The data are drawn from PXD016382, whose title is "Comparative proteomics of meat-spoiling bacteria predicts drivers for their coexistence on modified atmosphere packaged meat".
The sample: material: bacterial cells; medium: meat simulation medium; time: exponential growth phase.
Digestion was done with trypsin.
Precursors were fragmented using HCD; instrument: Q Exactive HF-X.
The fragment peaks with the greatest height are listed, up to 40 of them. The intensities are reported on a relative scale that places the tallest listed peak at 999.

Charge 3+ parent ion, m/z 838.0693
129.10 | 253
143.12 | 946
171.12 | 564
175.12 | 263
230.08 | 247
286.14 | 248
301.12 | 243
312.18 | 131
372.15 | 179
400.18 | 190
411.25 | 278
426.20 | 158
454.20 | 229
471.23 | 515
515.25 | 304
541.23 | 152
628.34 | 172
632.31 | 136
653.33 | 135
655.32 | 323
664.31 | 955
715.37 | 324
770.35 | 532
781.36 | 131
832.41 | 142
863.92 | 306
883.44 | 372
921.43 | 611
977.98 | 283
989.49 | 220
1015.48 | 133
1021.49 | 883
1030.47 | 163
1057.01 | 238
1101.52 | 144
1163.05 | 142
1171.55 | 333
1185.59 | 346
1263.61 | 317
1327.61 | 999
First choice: AVDNASIDGDKVPEAM(+15.99)IDEDVHR (confidence 99%)
Formula: C103H166N30O41S
Precursor error: +12.5 ppm
Matched intensity: 85%
Bonds covered: 16 of 22
Neutral mass: 2511.186 Da
Residues the ladder does not order: A1-V2, G9-V12, P13-E14, E19-D20
Annotation:
ion	m/z
y1	175.12
y2	312.18
y3	411.25
y5	655.32
y6	770.35
y7	883.44
y8	1030.47
y9	1101.52
y11	1327.61
y11 2+	664.31
y15 2+	863.92
y16 2+	921.43
y17 2+	977.98
y18 2+	1021.49
y19 2+	1057.01
y21 2+	1171.55
y21 3+	781.36
b2	171.12
b3	286.14
b5	471.23
b12	1185.59
y11-CH4SO	1263.61
y11-CH4SO 2+	632.31
y18-CH4SO 2+	989.49
b5-NH3	454.20
b6-NH3	541.23
b7-H2O	653.33
a2	143.12
int. DN	230.08
int. DNA	301.12